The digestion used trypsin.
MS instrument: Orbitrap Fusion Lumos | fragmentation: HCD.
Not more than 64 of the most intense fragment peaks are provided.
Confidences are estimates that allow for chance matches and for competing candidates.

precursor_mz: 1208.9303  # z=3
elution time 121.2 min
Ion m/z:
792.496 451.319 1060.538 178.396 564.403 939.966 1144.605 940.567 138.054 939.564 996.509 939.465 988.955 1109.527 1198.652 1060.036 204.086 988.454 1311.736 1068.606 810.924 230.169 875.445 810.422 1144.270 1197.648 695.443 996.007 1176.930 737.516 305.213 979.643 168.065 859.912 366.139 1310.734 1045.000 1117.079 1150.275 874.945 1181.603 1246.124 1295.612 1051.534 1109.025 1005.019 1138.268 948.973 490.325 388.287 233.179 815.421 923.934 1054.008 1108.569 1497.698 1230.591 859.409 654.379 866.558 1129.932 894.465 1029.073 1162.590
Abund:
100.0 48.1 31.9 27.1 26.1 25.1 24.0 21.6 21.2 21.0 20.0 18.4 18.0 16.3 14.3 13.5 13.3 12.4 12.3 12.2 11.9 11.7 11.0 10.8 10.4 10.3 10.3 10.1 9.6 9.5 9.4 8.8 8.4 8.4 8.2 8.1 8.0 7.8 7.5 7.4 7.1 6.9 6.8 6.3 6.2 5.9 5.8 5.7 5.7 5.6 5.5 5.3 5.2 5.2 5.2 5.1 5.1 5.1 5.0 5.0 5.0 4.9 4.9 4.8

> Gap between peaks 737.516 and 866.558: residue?
Taking the difference yields 129.042, in agreement with glutamate (E), residue mass 129.043.

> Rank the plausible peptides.
(tmtpro)-K(tmtpro)ELS(ph)EES(ph)EDEELQLEEFPMLK(tmtpro)
How sure: 90%

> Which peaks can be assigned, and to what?
- tag ion, 305.213
- y1, 451.319
- b3++, 490.325
- y2, 564.403
- y3, 695.443
- b1, 737.516
- y4, 792.496
- b9-H3PO4++, 859.409
- b9-H3PO4++ M+1, 859.912
- b2, 866.558
- b10-H3PO4++, 923.934
- y5, 939.564
- y5 M+1, 940.567
- b3, 979.643
- b11-H3PO4++, 988.454
- b11-H3PO4++ M+1, 988.955
- b12-H3PO4++, 1045.000
- y6, 1068.606
- b13-H3PO4++, 1109.025
- y7, 1197.648
- y7 M+1, 1198.652
- y8, 1310.734
- y8 M+1, 1311.736

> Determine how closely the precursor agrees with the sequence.
The deviation from the calculated m/z of 1208.9216 is +7.2 ppm.

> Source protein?
DnaJ homolog subfamily C member 2 (DNAJC2, Q99543), residues 57 to 77.